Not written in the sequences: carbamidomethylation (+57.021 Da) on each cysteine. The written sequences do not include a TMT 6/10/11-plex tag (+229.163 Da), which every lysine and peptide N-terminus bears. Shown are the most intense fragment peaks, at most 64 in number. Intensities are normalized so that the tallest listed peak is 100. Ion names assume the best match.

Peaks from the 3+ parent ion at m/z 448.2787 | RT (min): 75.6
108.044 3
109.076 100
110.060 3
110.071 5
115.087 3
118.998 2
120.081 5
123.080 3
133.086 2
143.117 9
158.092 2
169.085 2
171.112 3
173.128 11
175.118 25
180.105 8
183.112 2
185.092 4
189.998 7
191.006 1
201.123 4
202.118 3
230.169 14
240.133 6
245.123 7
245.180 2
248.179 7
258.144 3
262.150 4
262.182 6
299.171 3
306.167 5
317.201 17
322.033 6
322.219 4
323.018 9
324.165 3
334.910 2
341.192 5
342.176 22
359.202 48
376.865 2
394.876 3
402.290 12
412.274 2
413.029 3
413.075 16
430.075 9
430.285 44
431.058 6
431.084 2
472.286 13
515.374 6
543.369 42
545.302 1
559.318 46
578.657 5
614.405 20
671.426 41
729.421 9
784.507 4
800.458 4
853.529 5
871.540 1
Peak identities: 143.117 -> int(GL-28), 158.092 -> y1-17, 171.112 -> int(GL), 173.128 -> int(LS-28), 175.118 -> y1, 180.105 -> y3^2, 183.112 -> int(LS-18), 185.092 -> int(PS), 201.123 -> int(LS), 230.169 -> cleaved tag, 240.133 -> int(GLS-18), 245.123 -> y2-17, 258.144 -> int(GLS), 262.150 -> y2, 317.201 -> b1, 341.192 -> y3-18, 342.176 -> y3-17, 359.202 -> y3, 402.290 -> a2, 412.274 -> b2-18, 430.285 -> b2, 472.286 -> y4, 515.374 -> a3, 543.369 -> b3, 559.318 -> y5, 614.405 -> b4, 671.426 -> b5, 729.421 -> y7, 784.507 -> b6, 800.458 -> y8, 853.529 -> b7-18, 871.540 -> b7
Shortlist:
#1 SLLAGLSLPSR (99%)
Calculated monoisotopic mass: 1341.8183 Da | Share of listed intensity explained: 66% | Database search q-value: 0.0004 | Protein: Integrator complex subunit 1 (Ints1, Q6P4S8) | Protein positions: 2005-2015

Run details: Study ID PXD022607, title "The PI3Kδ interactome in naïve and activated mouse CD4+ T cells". Species: Mus musculus. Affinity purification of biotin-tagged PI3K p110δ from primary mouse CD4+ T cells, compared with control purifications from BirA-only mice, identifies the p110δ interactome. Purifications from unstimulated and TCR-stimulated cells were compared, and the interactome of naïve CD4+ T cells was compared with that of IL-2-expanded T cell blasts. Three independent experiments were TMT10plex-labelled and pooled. Recorded for this sample: material: CD4+ T cell blasts; extract: streptavidin affinity purification; mixed: p110δ-AviTag vs control pull-down, unstimulated vs TCR-stimulated. Cleavage enzyme: trypsin. Spectra were recorded on Q Exactive Plus using HCD fragmentation.